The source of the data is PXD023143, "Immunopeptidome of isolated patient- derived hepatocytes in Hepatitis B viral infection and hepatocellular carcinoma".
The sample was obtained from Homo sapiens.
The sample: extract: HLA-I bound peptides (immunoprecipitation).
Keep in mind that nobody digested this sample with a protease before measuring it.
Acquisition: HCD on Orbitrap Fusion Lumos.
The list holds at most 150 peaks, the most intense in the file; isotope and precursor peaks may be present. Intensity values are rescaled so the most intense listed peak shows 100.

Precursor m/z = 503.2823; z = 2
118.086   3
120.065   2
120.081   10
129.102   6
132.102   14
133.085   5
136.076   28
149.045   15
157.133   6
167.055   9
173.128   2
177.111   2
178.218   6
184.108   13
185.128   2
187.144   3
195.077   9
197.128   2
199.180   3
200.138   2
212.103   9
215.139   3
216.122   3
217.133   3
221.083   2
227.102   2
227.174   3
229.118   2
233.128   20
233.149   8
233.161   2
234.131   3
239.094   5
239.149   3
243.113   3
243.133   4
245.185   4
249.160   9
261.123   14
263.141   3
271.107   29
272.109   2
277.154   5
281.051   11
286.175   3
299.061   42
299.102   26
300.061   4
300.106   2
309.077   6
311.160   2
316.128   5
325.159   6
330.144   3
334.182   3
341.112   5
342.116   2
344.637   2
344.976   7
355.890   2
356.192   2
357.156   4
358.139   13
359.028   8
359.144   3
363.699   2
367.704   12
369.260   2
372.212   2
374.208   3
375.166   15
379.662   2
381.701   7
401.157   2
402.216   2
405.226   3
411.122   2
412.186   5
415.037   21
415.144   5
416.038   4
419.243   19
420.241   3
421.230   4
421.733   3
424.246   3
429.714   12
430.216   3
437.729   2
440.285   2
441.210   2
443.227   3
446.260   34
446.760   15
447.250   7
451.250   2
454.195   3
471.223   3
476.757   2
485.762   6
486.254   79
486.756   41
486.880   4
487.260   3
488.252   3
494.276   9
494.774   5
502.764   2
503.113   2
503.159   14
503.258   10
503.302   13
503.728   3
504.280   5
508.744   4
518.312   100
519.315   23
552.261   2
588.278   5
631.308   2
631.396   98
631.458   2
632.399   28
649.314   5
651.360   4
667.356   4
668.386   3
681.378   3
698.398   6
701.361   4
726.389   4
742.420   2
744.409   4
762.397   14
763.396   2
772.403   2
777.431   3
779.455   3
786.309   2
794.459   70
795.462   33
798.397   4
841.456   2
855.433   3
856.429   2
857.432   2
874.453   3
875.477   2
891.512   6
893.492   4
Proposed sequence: NPYIVRMI - firm, 99%
Mods: none
Calculated monoisotopic mass: 1004.5477 Da
Precursor mass error: +2.3 ppm
Matched intensity: 48%
Cleavages seen: 7 of 7
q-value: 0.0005
Protein match: Tyrosine-protein kinase SYK (SYK, P43405)
Neutral mass: 1004.550 Da
Ion assignments:
- y1+, 132.102
- y2+, 263.141
- y3+, 419.243
- y4+, 518.312
- y5+, 631.396
- y6+, 794.459
- y7+, 891.512
- y7++, 446.260
- b2+, 212.103
- b3+, 375.166
- b4+, 488.252
- b6++, 372.212
- b7+, 874.453
- b7++, 437.729
- y3-NH3+, 402.216
- y6-NH3+, 777.431
- b2-NH3+, 195.077
- b3-H2O+, 357.156
- b3-NH3+, 358.139
- b4-NH3+, 471.223
- b6-NH3+, 726.389
- b6-NH3++, 363.699
- b7-NH3+, 857.432
- a2+, 184.108
- precursor-H2O++, 494.276
- internal PY-CO, 233.128
- internal YI-CO, 249.160
- internal PY, 261.123
- internal YI, 277.154
- internal IVR, 369.260
- internal PYI, 374.208
- imm. Y, 136.076
- internal PY-CO M+1, 234.131
- b3-NH3+ M+1, 359.144
- y7++ M+1, 446.760
- precursor-H2O++ M+1, 494.774
- y4+ M+1, 519.315
- y5+ M+1, 632.399
- y6+ M+1, 795.462